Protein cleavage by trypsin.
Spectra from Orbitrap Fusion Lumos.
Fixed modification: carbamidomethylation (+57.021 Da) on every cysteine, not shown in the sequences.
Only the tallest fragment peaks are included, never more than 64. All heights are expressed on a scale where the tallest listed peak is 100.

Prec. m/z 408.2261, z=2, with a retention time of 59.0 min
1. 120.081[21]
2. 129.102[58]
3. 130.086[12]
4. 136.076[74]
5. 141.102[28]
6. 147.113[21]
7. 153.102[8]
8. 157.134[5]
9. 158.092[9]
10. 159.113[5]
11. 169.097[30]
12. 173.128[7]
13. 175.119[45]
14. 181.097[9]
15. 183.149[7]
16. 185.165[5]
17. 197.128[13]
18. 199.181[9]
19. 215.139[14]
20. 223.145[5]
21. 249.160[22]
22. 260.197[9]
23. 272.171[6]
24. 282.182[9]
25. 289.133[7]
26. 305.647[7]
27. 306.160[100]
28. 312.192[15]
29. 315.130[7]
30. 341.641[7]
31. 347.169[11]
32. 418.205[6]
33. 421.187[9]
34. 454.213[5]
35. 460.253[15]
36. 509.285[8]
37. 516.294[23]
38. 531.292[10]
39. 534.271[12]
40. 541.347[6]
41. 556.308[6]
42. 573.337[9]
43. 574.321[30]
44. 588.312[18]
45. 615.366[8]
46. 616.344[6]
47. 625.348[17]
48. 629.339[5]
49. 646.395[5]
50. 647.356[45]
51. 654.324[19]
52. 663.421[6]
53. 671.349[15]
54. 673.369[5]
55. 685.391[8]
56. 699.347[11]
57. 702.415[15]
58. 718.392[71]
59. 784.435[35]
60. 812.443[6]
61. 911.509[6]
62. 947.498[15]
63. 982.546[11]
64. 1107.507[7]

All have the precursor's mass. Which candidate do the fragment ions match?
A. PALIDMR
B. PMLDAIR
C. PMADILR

A, namely PALIDMR.

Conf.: 99%
Explained peaks: 306.160: y2, 718.392: y6, 647.356: y5, 175.119: y1, 169.097: b2, 141.102: a2, 534.271: y4, 421.187: y3, 282.182: b3, 158.092: y1-NH3, 289.133: y2-NH3, 629.339: y5-H2O